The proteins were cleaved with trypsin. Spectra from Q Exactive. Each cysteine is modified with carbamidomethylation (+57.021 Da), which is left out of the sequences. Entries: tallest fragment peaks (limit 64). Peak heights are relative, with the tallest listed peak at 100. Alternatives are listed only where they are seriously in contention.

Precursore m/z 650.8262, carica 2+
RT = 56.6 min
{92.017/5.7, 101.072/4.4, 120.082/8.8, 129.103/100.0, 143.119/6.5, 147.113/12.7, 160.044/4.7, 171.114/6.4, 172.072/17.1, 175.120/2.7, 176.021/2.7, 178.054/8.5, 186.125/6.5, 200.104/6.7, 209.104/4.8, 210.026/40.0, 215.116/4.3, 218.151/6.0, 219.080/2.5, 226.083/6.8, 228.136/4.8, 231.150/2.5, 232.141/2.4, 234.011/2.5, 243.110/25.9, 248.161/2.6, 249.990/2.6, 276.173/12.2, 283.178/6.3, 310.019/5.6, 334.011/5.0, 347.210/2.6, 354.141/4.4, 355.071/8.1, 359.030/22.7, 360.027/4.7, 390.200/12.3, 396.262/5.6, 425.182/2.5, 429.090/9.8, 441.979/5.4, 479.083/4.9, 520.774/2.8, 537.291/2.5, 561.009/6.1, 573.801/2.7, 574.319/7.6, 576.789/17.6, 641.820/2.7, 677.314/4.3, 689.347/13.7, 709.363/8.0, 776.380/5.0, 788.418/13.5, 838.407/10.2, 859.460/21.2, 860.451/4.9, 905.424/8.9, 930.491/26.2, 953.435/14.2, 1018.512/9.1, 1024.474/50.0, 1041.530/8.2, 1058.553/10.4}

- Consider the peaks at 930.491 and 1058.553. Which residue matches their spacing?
  The gap amounts to 128.062; the matching residue is glutamine (Q) at residue mass 128.059.

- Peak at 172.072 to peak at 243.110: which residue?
  The gap is 71.038, which matches alanine (A), residue mass 71.037.

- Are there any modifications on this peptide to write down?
  No modification to report.

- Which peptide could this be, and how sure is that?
  - NGAQAAVDAINEK: confident

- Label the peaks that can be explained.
  129.103  y1-H2O
930.491  y9
243.110  b3
859.460  y8
172.072  b2
689.347  y6
788.418  y7
147.113  y1
390.200  y3
1058.553  y10
1041.530  y10-NH3
574.319  y5
226.083  b3-NH3
354.141  b4-NH3
101.072  Imm-Q
215.116  a3
520.774  y10-H2O^2
641.820  prec-H2O^2
425.182  b5-NH3

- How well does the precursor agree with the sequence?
  -3.1 ppm, based on a calculated m/z of 650.8282.

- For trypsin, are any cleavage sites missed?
  Count: 0.